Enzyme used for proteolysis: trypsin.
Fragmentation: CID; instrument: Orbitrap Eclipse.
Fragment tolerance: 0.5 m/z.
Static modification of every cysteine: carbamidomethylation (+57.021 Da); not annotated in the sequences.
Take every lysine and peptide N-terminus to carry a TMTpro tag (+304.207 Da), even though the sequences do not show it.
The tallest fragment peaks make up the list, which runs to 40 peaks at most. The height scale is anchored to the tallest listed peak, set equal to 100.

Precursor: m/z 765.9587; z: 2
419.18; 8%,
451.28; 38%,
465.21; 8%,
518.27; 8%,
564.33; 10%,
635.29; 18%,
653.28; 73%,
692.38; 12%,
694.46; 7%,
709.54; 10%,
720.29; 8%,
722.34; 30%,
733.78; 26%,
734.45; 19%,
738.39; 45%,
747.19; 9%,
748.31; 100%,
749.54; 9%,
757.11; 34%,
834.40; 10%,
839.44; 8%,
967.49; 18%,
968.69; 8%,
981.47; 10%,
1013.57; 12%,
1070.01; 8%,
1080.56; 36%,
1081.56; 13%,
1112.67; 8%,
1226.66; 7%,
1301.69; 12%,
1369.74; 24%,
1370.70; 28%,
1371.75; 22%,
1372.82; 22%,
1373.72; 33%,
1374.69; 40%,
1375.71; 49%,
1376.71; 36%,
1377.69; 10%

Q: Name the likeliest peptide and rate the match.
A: NVSSFQLK 99%

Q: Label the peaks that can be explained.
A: y1 +K at 451.28; y2 +L at 564.33; y6 at 1013.57; y7 +V at 1112.67; b1 +N at 419.18; b2 +V at 518.27; b6 at 967.49; b7 +L at 1080.56; b4 or y3 at 692.38; precursor-18(2+) at 757.11; b7 iso1 at 1081.56

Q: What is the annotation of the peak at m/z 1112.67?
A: Assignment for m/z 1112.67: y7, i.e. the last 7 residues (VSSFQLK), charge 1+.

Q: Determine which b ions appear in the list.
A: b1, b2, b6 and b7.

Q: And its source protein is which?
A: SWI/SNF-related matrix-associated actin-dependent regulator of chromatin subfamily A member 1 (SMARCA1, P28370), residues 60 to 67.

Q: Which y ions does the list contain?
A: y1, y2, y6 and y7.